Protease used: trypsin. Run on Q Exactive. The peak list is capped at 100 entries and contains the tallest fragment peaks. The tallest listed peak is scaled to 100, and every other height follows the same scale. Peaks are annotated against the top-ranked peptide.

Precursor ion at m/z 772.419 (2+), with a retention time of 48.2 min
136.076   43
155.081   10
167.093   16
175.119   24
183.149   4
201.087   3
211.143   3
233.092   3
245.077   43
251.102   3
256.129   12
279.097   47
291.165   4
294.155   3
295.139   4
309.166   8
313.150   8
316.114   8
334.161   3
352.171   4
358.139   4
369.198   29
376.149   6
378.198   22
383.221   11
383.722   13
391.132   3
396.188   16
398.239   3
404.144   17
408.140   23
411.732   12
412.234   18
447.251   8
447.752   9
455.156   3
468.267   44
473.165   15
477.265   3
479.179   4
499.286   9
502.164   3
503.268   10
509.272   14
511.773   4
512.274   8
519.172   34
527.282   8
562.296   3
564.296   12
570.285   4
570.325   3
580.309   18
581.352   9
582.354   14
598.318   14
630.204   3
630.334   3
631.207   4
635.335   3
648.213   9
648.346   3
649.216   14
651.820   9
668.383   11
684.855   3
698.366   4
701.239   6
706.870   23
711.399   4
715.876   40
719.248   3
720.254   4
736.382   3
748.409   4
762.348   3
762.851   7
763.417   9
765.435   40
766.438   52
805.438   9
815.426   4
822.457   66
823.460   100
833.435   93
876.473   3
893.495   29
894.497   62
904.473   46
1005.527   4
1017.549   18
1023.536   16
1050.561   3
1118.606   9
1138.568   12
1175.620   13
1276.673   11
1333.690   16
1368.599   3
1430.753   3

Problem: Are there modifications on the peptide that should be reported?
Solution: Negative.

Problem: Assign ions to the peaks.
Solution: 291.165 y3 +GSK | 378.198 y4 +S | 477.265 y5 +V | 564.296 y6 +S | 635.335 y7 +A | 736.382 y8 +T | 833.435 y9 +P | 904.473 y10 +A | 1017.549 y11 +L | 1118.606 y12 +T | 1175.620 y13 +G | 1276.673 y14 +T | 1333.690 y15 +G | 1430.753 y16 +P | 715.876 y16++ | 211.143 b2 +IP | 527.282 b6 | 711.399 b8 +LA | 815.426 y9-H2O | 706.870 y16-H2O++ | 509.272 b6-H2O | 183.149 a2 | 499.286 a6 | 763.417 precursor-H2O++ | 256.129 internal-PGT | 313.150 internal-PGTG

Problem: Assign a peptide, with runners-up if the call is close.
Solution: IPGTGTLAPTASVSGSK (prob. 99%)

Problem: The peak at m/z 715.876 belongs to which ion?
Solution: m/z 715.876 corresponds to y16++, i.e. the last 16 residues (PGTGTLAPTASVSGSK), charge 2+.

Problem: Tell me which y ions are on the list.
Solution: y3, y4, y5, y6, y7, y8, y9, y10, y11, y12, y13, y14, y15 and y16.

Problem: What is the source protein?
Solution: Reticulon-2 (Rtn2, O70622), residues 451 to 467.

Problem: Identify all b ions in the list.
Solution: b2, b6 and b8.